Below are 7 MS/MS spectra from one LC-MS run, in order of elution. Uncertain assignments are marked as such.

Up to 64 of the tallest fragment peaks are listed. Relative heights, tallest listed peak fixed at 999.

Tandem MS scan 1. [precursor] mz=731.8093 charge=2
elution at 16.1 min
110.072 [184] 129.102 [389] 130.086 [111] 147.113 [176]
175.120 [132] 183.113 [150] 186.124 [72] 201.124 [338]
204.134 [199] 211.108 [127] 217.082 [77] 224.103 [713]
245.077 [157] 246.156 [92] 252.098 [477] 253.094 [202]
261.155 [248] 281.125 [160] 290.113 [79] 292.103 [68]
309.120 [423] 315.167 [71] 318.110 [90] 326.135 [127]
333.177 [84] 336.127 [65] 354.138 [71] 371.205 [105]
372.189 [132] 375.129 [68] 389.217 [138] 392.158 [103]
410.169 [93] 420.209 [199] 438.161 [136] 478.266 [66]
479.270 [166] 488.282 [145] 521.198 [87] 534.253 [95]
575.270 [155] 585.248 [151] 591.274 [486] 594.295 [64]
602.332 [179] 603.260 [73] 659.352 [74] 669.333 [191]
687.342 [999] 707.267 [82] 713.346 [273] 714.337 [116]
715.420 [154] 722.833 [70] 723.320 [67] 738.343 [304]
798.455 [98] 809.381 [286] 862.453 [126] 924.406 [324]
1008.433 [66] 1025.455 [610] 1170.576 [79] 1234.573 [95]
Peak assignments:
y1 +K: 147.113
y2 +G: 204.134
y3 +E: 333.177
y4 +S: 420.209
y5 +N: 534.253
y6 +G: 591.274
y7 +F: 738.343
y8 +A: 809.381
y9 +D: 924.406
y10 +T: 1025.455
b3 +D(-18.01)GP: 252.098
b4 +G: 309.120
b5 +E: 438.161
y1-H2O: 129.102
y1-NH3: 130.086
y2-H2O: 186.124
y3-H2O: 315.167
y10-NH3: 1008.433
b6-H2O: 521.198
b8-H2O: 707.267
a3: 224.103
a4: 281.125
a5: 410.169
TD internal: 217.082
Proposed sequence: D(-18.01)GPGETDAFGNSEGK (moderate); else DGPGE(-18.01)TDAFGNSEGK (very low)
Positional isomers that this scan does not fully resolve.
Organism: Homo sapiens

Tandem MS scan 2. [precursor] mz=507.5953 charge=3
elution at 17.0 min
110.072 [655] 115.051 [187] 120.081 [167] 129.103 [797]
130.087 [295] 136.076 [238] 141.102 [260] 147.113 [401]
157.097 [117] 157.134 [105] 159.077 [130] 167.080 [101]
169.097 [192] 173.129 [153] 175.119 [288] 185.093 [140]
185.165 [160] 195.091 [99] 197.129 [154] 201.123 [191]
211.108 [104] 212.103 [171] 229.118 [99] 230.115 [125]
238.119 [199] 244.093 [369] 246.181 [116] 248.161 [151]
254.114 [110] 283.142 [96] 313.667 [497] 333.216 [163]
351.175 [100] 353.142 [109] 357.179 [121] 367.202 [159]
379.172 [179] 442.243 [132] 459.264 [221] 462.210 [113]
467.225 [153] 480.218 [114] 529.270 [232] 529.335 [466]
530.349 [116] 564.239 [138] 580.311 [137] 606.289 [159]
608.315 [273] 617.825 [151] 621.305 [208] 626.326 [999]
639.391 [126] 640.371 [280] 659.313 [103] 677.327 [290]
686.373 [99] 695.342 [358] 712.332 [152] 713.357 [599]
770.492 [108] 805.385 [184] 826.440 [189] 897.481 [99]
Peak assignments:
y1 +K: 147.113
y2 +T: 248.161
y4 +GH: 442.243
y5 +S: 529.270
y6 +P: 626.326
y6++: 313.667
y7 +S: 713.357
y7++: 357.179
y8 +L: 826.440
y9 +A: 897.481
b2 +LD(-18.01): 211.108
b8: 695.342
y1-H2O: 129.103
y1-NH3: 130.087
y6-H2O: 608.315
b7-H2O: 606.289
b8-H2O: 677.327
PA-CO internal: 141.102
SP-CO internal: 157.097
GT internal: 159.077
PA internal: 169.097
LS-CO internal: 173.129
SP internal: 185.093
LS internal: 201.123
AGT-H2O internal: 212.103
AGT internal: 230.115
PSGH internal: 379.172
PSGHT internal: 480.218
imm(H): 110.072
Proposed sequence: LD(-18.01)SPAGTALSPSGHTK (very low); else LDS(-18.01)PAGTALSPSGHTK (very low); else LDSPAGT(-18.01)ALSPSGHTK (very low)
Positional isomers that this scan does not fully resolve.
Organism: Homo sapiens

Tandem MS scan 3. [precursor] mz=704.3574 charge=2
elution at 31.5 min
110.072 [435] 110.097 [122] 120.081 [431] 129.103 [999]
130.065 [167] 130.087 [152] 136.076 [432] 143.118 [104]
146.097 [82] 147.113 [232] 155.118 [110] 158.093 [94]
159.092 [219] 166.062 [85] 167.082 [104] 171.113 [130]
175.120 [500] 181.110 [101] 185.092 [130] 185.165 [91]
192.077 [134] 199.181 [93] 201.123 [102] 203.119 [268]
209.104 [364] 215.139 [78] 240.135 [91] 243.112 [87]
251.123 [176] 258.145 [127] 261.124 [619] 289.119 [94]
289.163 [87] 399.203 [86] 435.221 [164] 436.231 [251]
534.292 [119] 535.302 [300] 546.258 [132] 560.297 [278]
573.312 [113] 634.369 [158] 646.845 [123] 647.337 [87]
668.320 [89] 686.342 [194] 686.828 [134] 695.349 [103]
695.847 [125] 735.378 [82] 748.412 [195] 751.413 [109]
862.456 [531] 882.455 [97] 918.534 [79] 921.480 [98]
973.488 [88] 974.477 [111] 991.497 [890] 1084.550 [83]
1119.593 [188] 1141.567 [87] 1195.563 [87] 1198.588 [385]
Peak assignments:
y1 +R: 175.120
y2 +N: 289.163
y3 +F: 436.231
y4 +V: 535.302
y5 +V: 634.369
y6 +N: 748.412
y7 +N: 862.456
y8 +E: 991.497
y9 +K: 1119.593
y9++: 560.297
b2 +(+26.02)-DF: 289.119
b4 +KE: 546.258
y1-NH3: 158.093
y8-H2O: 973.488
y8-NH3: 974.477
b3-H2O: 399.203
a2: 261.124
precursor-H2O++: 695.349
precursor-NH3++: 695.847
KE-H2O internal: 240.135
KE internal: 258.145
imm(F): 120.081
Proposed sequence: (+26.02)-DFKENNVVFNR (moderate)

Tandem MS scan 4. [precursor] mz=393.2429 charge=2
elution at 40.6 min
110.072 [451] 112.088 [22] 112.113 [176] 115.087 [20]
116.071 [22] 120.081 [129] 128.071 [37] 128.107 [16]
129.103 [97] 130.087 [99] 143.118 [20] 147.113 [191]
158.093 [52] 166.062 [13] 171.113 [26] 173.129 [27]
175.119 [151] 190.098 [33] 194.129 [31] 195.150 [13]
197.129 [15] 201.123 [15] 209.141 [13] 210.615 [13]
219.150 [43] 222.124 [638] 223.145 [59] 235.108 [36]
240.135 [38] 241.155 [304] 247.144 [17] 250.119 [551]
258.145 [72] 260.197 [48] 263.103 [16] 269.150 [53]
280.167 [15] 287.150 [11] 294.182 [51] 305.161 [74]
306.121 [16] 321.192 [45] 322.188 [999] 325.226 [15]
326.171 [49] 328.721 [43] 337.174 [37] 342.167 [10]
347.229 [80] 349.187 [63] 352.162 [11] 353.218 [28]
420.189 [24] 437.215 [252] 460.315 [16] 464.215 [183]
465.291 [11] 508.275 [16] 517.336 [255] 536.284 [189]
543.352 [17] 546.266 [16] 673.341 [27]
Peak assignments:
y1 +K: 147.113
y2 +I: 260.197
y3 +S: 347.229
y4 +I: 460.315
y5 +G: 517.336
b2 +(+26.02)-EL: 269.150
b3 +G: 326.171
y1-H2O: 129.103
y1-NH3: 130.087
b5-H2O: 508.275
a1: 128.071
a2: 241.155
Proposed sequence: (+26.02)-ELGISIK (moderate)

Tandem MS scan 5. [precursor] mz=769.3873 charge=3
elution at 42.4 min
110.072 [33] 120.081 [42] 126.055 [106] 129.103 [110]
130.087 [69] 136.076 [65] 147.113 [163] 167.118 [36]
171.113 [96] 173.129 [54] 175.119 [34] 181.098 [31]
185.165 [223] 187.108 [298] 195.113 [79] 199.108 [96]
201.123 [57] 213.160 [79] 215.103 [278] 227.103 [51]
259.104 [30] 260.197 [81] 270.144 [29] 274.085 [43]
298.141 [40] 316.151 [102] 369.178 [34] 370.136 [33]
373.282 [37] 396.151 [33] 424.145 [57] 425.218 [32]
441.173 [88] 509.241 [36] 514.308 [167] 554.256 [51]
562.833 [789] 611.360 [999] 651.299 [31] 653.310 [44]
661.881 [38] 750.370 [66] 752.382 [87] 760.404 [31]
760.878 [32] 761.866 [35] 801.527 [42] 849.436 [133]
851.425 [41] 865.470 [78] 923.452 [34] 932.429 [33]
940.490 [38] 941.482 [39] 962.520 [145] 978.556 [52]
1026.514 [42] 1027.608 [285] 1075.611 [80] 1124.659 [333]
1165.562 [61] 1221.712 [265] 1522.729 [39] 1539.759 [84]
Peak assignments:
y1 +K: 147.113
y8: 923.452
y13: 1522.729
y13++: 761.866
b2 +LV: 213.160
b14++: 760.878
y1-H2O: 129.103
y1-NH3: 130.087
a2: 185.165
imm(H): 110.072
Proposed sequence: LVSDGQALPEMEIHLQTN(-17.03)AEK (very low); else LVSDGQ(-17.03)ALPEMEIHLQTNAEK (very low); else LVSDGQALPEMEIHLQ(-17.03)TNAEK (very low)
Positional isomers that this scan does not fully resolve.

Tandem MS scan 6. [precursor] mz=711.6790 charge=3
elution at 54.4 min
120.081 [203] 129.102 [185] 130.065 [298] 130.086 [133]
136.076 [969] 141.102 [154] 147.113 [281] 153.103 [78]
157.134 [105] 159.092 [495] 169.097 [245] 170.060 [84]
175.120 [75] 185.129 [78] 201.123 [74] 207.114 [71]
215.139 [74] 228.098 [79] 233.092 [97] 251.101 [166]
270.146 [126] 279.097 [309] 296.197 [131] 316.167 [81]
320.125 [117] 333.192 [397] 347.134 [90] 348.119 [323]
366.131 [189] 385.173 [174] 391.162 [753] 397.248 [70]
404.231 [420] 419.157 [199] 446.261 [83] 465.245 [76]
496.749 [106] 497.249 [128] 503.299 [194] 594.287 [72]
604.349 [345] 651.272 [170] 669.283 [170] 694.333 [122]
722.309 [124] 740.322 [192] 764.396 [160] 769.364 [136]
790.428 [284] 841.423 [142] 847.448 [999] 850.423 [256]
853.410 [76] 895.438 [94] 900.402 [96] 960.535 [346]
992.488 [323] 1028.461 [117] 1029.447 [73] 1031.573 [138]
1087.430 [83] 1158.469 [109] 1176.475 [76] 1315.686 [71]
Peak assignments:
y1 +K: 147.113
y4 +GNF: 465.245
y5 +E: 594.287
y7 +GL: 764.396
y8 +M: 895.438
y9 +P: 992.488
y9++: 496.749
b7: 769.364
b8 +M: 900.402
b9 +Q: 1028.461
y1-H2O: 129.102
y1-NH3: 130.086
imm(F): 120.081
y9++ isotope: 497.249
Proposed sequence: LNHN(+0.98)AAFMQIPMGLEGNFK (low); else LN(+0.98)HNAAFMQIPMGLEGNFK (low)
Positional isomers that this scan does not fully resolve.
Organism: Homo sapiens

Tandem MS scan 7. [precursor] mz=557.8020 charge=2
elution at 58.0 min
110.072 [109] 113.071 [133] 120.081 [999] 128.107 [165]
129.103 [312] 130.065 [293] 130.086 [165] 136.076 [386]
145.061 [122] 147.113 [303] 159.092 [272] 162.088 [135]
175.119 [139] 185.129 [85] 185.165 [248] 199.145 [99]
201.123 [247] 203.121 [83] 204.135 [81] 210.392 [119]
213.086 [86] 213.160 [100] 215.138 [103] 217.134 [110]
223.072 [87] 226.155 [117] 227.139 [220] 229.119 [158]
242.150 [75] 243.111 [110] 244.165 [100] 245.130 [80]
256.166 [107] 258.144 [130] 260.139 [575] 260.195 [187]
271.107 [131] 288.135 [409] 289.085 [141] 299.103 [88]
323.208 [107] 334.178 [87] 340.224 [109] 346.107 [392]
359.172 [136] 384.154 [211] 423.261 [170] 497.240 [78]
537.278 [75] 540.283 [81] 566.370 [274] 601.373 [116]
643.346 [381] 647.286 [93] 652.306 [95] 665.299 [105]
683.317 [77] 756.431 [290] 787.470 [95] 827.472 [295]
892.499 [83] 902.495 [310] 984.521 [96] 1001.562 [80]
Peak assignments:
y1 +K: 147.113
y2 +L: 260.195
y3 +Y: 423.261
y5 +GY: 643.346
y6 +I: 756.431
y7 +A: 827.472
b2 +(+26.02)-NF: 288.135
b3 +A: 359.172
y1-H2O: 129.103
y1-NH3: 130.086
b2-NH3: 271.107
a1: 113.071
a2: 260.139
AIG internal: 242.150
IGY internal: 334.178
GYY internal: 384.154
IGYY internal: 497.240
imm(F): 120.081
imm(Y): 136.076
Proposed sequence: (+26.02)-NFAIGYYLK (moderate)

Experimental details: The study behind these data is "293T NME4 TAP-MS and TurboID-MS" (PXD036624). The sample analysed here came from Homo sapiens. Recorded for this sample: strain: HEK293T; material: cells; treatment: bait: NME4. Proteolysis: trypsin. MS instrument: Q Exactive HF | fragmentation: HCD.